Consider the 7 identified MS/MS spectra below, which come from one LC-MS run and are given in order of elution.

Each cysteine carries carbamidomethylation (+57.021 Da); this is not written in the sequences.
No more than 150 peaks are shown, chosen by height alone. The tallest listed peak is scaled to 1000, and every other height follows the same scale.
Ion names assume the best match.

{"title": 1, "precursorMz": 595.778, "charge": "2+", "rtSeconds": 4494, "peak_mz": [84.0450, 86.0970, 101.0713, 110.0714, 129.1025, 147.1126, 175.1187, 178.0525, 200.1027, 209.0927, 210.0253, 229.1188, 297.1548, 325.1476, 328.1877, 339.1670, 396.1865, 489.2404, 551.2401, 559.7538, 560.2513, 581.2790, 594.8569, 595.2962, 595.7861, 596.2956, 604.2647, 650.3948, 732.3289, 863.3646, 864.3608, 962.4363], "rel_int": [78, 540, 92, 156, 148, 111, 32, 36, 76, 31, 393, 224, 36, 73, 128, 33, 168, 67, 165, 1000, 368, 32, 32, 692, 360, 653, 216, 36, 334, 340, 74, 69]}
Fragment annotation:
mz,ion
84.05,imm. E-H2O
86.10,imm. L/I
101.07,imm. Q
175.12,y1
229.12,b2
328.19,b3
489.24,y4
604.26,y5
732.33,y6
863.36,y7
864.36,y7 isotope
962.44,y8
Peptide matches:
  LDVMQDEQGR (prob. 0.99)

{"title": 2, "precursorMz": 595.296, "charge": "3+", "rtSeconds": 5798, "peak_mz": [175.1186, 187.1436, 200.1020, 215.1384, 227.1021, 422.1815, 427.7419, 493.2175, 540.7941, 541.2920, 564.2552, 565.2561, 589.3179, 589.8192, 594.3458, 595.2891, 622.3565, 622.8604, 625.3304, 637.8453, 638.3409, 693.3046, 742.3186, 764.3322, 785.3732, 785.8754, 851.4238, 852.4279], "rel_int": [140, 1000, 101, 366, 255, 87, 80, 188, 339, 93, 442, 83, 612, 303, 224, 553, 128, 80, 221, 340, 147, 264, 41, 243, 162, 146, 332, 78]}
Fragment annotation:
mz,ion
175.12,y1
187.14,a2
200.10,internal QA
215.14,b2
422.18,y3
493.22,y4
564.26,y5
565.26,y5 isotope
764.33,y7
785.37,y15(2+)
785.88,y15(2+) isotope
Peptide matches:
  TLLAAHDGLQAEAASCR (prob. 0.90)

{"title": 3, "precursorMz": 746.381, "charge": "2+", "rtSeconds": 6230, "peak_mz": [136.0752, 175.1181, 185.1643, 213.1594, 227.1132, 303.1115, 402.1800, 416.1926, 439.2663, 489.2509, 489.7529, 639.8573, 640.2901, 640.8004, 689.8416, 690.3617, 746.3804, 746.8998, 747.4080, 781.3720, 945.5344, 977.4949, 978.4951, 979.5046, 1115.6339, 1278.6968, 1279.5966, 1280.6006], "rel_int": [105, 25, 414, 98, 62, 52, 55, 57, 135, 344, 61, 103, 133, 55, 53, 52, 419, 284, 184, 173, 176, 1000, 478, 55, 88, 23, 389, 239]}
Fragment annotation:
mz,ion
175.12,y1
185.16,a2
213.16,b2
303.11,internal GGGM
489.25,y9(2+)
489.75,y9(2+) isotope
689.84,y14(2+)
746.38,precursor(2+)
781.37,y7
977.49,y9
978.50,y9 isotope
979.50,y9 2nd isotope
1279.60,y13
1280.60,y13 isotope
Peptide matches:
  IVGGGMPVGCFGGKR (prob. 0.90)

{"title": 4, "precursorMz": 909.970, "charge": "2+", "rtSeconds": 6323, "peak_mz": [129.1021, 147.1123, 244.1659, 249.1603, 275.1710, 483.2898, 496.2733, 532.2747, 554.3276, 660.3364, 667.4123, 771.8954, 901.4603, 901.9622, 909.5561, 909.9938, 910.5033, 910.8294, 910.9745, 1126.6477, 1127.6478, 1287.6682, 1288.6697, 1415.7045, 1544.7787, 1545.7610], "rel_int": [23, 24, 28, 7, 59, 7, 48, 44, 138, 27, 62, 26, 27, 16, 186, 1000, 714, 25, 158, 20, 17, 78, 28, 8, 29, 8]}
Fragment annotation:
mz,ion
129.10,y1-H2O
147.11,y1
249.16,a2
275.17,y3
532.27,y5
771.90,y14(2+)
901.46,precursor-NH3(2+)
901.96,precursor-NH3(2+) isotope
1287.67,b11
1288.67,b11 isotope
1544.78,b13
Peptide matches:
  LYQGILNRDVDQEGAK (prob. 0.90)

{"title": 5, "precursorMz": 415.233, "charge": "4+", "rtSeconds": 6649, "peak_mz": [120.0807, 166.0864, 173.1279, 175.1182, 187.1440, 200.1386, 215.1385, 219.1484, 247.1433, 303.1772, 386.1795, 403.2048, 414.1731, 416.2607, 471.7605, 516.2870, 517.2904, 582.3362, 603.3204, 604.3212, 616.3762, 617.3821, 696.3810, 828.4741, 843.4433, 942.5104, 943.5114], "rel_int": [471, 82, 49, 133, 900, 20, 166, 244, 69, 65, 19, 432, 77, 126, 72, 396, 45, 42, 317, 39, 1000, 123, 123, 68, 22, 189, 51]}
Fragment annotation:
mz,ion
120.08,imm. F
175.12,y1
219.15,a2
247.14,b2
386.18,y3-NH3
403.20,y3
471.76,b9(2+)
516.29,y4
517.29,y4 isotope
603.32,y5
604.32,y5 isotope
828.47,b8
942.51,b9
943.51,b9 isotope
Peptide matches:
  VFLRPGTGNISINNR (prob. 0.99)

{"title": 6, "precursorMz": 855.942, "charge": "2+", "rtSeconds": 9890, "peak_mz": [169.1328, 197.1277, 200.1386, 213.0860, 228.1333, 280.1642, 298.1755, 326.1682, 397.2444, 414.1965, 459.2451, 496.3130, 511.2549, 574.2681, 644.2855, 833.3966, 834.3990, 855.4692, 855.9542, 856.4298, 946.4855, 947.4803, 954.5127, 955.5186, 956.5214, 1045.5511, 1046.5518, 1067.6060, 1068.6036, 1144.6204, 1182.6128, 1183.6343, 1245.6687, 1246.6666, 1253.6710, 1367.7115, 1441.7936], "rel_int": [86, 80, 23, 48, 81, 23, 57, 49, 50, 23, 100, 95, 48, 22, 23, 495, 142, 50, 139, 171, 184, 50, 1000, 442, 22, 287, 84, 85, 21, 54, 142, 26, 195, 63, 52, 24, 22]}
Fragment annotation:
mz,ion
200.14,internal LN-CO
213.09,b2-H2O
228.13,internal LN
326.17,b3-H2O
414.20,internal LNAD
459.25,y3
511.25,b5-H2O
574.27,y4
644.29,b6
954.51,y8
955.52,y8 isotope
956.52,y8 2nd isotope
1067.61,y9
1068.60,y9 isotope
1182.61,y10
1253.67,y11
1367.71,y12
Peptide matches:
  ETLNADIPLAVDHFR (prob. 0.99)
Probably mixed in: LGVPVTVVIPETTTER, 2+, precursor 855.99. Ions: y7 833.40, y8 946.49, y9 1045.55, y10 1144.62, y11 1245.67, y13 1441.79

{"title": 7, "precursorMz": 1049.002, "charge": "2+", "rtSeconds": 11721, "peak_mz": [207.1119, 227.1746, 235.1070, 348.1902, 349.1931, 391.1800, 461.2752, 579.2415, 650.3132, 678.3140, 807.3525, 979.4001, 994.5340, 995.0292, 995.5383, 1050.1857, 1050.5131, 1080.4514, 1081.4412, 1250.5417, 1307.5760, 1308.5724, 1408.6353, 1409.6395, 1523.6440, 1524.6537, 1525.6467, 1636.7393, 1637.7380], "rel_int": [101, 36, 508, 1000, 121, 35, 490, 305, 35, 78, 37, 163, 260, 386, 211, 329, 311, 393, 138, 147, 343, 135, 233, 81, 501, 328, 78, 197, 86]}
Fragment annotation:
mz,ion
207.11,a2
227.17,internal IL
235.11,b2
348.19,b3
349.19,b3 isotope
391.18,y3
461.28,b4
579.24,y5
678.31,y6
807.35,y7
979.40,y9
1080.45,y10
1250.54,y12
1307.58,y13
1308.57,y13 isotope
1408.64,y14
1409.64,y14 isotope
1523.64,y15
1524.65,y15 isotope
1525.65,y15 2nd isotope
1636.74,y16
1637.74,y16 isotope
Peptide matches:
  SFILIDTGGITGDEVGMDEK (prob. 0.99)

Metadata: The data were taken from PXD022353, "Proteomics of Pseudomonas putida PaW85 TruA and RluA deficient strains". The material is from Pseudomonas putida KT2440. Conditions of this sample: strain: PaW85 (KT2440 isogenic); material: whole cells; genotype: truA deletion; medium: M9 glucose + casamino acids; time: mid-log phase. Protein cleavage by trypsin. These spectra were measured on LTQ Orbitrap XL.